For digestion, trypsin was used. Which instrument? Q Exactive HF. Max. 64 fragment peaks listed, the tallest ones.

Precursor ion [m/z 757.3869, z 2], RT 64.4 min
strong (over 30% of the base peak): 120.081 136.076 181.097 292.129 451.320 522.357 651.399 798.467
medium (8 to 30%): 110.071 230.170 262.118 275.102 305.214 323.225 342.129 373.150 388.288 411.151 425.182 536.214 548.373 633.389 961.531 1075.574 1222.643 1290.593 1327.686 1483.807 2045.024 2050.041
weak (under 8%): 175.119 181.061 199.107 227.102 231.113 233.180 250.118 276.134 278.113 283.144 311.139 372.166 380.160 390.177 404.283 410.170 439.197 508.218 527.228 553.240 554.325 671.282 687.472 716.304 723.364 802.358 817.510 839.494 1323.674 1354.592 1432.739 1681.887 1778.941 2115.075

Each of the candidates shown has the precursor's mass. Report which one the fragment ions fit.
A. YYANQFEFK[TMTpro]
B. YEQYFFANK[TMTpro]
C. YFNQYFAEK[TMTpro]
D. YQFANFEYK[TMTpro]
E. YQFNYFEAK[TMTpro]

Answer: E

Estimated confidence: 99%
Peaks accounted for: 451.320 y1 | 522.357 y2 | 651.399 y3 | 798.467 y4 | 961.531 y5 | 1075.574 y6 | 1222.643 y7 | 292.129 b2 | 439.197 b3 | 553.240 b4 | 716.304 b5 | 633.389 y3-H2O | 275.102 b2-NH3 | 536.214 b4-NH3 | 250.118 int(NY-CO) | 262.118 int(FN) | 276.134 int(QF) | 278.113 int(NY) | 283.144 int(YF-CO) | 311.139 int(YF) | 390.177 int(QFN) | 425.182 int(FNY) | 120.081 imm F | 136.076 imm Y | 305.214 tag ion